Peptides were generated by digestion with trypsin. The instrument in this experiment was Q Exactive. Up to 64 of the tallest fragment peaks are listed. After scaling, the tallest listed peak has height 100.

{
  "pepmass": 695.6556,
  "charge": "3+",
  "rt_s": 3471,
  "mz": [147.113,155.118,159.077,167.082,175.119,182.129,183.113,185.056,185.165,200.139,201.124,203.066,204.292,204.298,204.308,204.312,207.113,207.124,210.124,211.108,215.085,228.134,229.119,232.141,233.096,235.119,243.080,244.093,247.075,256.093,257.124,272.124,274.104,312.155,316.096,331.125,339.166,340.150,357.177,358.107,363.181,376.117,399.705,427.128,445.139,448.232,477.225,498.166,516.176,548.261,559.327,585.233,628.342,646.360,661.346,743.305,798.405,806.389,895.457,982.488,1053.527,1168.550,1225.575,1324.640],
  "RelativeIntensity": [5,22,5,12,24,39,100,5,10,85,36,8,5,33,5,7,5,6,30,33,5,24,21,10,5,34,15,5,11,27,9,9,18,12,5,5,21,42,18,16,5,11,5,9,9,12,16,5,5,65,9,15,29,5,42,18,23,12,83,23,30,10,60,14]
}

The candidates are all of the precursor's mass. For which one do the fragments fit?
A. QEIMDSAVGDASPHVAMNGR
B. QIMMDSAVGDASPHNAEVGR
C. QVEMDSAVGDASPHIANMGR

C, peptide QVEMDSAVGDASPHIANMGR.

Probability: 99%
Interpreted peaks: 159.08 internal SA; 175.12 y1; 185.06 internal DS-H2O; 200.14 a2; 201.12 internal VE-CO; 203.07 internal DS; 207.12 internal PH-CO; 210.12 b2-H2O; 211.11 b2-NH3; 228.13 b2; 229.12 internal VE; 232.14 y2; 235.12 internal PH; 244.09 internal GDA; 247.08 internal MD; 256.09 internal DSA-H2O; 272.12 internal VGD; 274.10 internal DSA; 331.13 internal GDAS; 339.17 b3-H2O; 340.15 b3-NH3; 357.18 b3; 358.11 internal EMD-H2O; 363.18 y3; 376.12 internal EMD; 399.71 y7 2+; 448.23 y8 2+; 477.23 y4; 548.26 y5; 585.23 b5-H2O; 661.35 y6; 743.31 b7-H2O; 798.41 y7; 895.46 y8; 982.49 y9; 1053.53 y10; 1168.55 y11; 1225.58 y12; 1324.64 y13